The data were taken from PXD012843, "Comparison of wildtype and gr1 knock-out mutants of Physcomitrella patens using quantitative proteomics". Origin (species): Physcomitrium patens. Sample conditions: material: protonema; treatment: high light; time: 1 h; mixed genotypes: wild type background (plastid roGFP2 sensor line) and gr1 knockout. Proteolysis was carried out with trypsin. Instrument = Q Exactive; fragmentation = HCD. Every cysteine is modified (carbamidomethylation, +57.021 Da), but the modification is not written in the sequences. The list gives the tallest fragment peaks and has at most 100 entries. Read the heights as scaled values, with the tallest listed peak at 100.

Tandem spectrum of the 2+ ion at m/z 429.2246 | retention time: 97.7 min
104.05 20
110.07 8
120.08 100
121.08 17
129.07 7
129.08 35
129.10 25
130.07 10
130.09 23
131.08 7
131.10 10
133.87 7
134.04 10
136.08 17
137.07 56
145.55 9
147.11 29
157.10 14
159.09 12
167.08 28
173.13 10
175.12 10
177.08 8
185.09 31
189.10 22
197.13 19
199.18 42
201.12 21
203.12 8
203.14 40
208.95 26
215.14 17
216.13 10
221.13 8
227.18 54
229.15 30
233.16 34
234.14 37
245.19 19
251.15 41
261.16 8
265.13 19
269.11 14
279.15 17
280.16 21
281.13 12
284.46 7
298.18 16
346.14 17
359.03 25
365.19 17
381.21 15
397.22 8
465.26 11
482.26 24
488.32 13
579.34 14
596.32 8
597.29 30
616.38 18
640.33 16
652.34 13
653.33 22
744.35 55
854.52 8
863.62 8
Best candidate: IFDTFSK
Match confidence: 0.99
Modifications: none | Chemical formula: C41H60N8O12 | Theoretical neutral mass: 856.4331 Da | Precursor mass error: +1.8 ppm | Backbone bonds with an ion: 6 of 6 | Neutral mass: 856.435 Da | Peptide ends: one end was not made by the enzyme | Residues whose order the peaks leave open: none
Peak annotations:
Imm-F	120.08
y1-H2O	129.10
y1-NH3	130.09
y1	147.11
y2-H2O	216.13
a2	233.16
y2	234.14
b2	261.16
y3	381.21
y4	482.26
y5	597.29
y6	744.35